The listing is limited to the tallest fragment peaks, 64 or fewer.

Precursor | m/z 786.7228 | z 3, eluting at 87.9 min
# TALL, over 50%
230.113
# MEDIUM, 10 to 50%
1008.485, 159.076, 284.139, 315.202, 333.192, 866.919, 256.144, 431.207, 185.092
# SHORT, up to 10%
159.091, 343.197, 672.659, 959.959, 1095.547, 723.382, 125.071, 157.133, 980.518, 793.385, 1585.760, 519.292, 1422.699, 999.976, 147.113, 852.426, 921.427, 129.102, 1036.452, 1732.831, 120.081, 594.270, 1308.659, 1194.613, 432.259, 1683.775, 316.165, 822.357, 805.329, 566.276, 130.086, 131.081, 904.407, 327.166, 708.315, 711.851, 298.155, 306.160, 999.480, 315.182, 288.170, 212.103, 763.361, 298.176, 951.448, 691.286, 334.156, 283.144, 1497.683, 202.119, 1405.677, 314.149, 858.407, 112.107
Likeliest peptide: TGAIPWFYNNVDKEGFSVWK
Certainty: near certain, 99%
Also possible: none in contention
PTMs: none
Chemical formula: C113H156N26O30
Error: -0.6 ppm
Explained intensity: 87%
Backbone bonds with an ion: 17 of 19
Protein: Translation elongation factor EF-1 gamma (A0A0F7SRQ0)
Species: Phaffia rhodozyma
Order taken from the database: T1-G2, G15-F16
Explained peaks: 120.081 is immonium F | 129.102 is y1-H2O+ | 130.086 is y1-NH3+ | 131.081 is a2+ | 147.113 is y1+ | 159.076 is b2+ | 159.091 is immonium W | 202.119 is a3+ | 212.103 is b3-H2O+ | 230.113 is b3+ | 256.144 is int. PW-CO | 284.139 is int. PW | 306.160 is int. WF-CO | 315.182 is y2-H2O+ | 315.202 is a4+ | 316.165 is y2-NH3+ | 333.192 is y2+ | 334.156 is int. WF | 343.197 is b4+ | 431.207 is int. PWF | 432.259 is y3+ | 519.292 is y4+ | 594.270 is int. PWFY | 708.315 is int. PWFYN | 711.851 is y12++ | 723.382 is y6+ | 793.385 is y13++ | 822.357 is int. PWFYNN | 852.426 is y7+ | 858.407 is y14-NH3++ | 866.919 is y14++ | 951.448 is y15-NH3++ | 959.959 is y15++ | 980.518 is y8+ | 999.480 is y16-H2O++ | 999.976 is y16-NH3++ | 1008.485 is y16++ | 1095.547 is y9+ | 1194.613 is y10+ | 1308.659 is y11+ | 1405.677 is y12-NH3+ | 1422.699 is y12+ | 1585.760 is y13+ | 1732.831 is y14+

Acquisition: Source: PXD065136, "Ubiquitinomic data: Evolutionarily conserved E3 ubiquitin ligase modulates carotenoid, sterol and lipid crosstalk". Sampled organism(s): Phaffia rhodozyma. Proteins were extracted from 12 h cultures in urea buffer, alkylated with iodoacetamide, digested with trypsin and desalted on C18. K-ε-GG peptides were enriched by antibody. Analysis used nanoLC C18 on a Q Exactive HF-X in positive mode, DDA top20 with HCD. The sample: strain: CBS 6938; material: cells; time: 12 h culture; extract: K-ε-GG ubiquitin remnant peptide enrichment. Digestion enzyme: trypsin. Mass spectrometer: Q Exactive HF-X. Fragmentation method: HCD.